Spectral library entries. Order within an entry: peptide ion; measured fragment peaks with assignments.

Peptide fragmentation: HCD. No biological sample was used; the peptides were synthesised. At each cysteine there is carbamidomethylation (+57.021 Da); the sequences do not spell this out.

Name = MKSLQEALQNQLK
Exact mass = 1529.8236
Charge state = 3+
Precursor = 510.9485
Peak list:
101.07	0.057 (Imm-Q)
120.08	0.079
129.10	0.203 (y1-H2O)
147.11	0.156 (y1)
260.14	0.066 (b2)
260.20	0.073 (y2)
272.15	0.081
294.66	0.060 (b5(2+))
306.68	0.057
315.68	0.141 (y5(2+))
359.18	0.130 (b6(2+))
372.19	0.072
372.22	0.196 (y6(2+))
380.70	0.135
385.70	0.065 (b7-H2O(2+))
386.19	0.130 (b7-NH3(2+))
394.70	0.302 (b7(2+))
435.24	0.093
437.25	0.066
451.24	0.082 (b8(2+))
502.25	0.102
502.30	0.414 (y4)
505.28	0.113 (precursor-NH3(3+))
527.78	0.058 (y9-NH3(2+))
559.32	0.083
588.32	0.091 (b5)
602.36	0.081
612.35	0.102
613.33	0.262 (y5-NH3)
630.36	1.000 (y5)
691.89	0.062 (y12-NH3(2+))
700.40	0.222 (y12(2+))
717.36	0.217 (b6)
726.41	0.068 (y6-NH3)
743.44	0.723 (y6)
771.37	0.077 (b7-NH3)
788.40	0.559 (b7)
814.48	0.235 (y7)
901.48	0.102 (b8)
943.52	0.144 (y8)
Match probability: 99%